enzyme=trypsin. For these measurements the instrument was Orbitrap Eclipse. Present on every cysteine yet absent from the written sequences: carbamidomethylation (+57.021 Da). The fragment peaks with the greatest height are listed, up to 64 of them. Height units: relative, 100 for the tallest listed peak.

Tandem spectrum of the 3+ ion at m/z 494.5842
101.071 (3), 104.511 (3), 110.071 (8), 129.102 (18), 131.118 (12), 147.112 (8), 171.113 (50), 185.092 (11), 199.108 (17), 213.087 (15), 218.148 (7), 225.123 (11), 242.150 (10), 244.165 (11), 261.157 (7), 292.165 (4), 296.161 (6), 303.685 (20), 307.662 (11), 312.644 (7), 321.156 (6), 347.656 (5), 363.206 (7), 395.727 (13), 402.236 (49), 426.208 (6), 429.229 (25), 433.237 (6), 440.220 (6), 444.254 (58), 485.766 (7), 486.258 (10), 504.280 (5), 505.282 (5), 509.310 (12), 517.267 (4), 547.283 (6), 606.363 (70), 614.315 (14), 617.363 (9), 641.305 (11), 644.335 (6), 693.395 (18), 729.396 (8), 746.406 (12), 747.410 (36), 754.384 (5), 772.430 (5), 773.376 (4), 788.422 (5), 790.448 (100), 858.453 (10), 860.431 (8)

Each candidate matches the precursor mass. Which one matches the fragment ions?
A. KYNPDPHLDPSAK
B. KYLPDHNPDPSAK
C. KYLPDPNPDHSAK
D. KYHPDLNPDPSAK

Choose D, KYHPDLNPDPSAK. Totals of matched b and y ions: 5 for A, 8 for B, 3 for C and 11 for D.

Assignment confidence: confident, 99%
Peak identities:
402.236	y(4)
429.229	b(3)
129.102	y(1)-H2O
614.315	y(6)
307.662	y(6)²⁺
641.305	b(5)
110.071	immonium H
147.112	y(1)
218.148	y(2)
312.644	b(5)-NH3²⁺
426.208	b(7)-NH3²⁺
321.156	b(5)²⁺
754.384	b(6)
517.267	y(5)
292.165	b(2)
Looks chimeric with: TPPSPPPAPK (2+, m/z 494.78): b(2) 199.108, y(2) 244.165, b(3) 296.161, y(5) 509.310, y(6) 606.363, y(7) 693.395, y(8) 790.448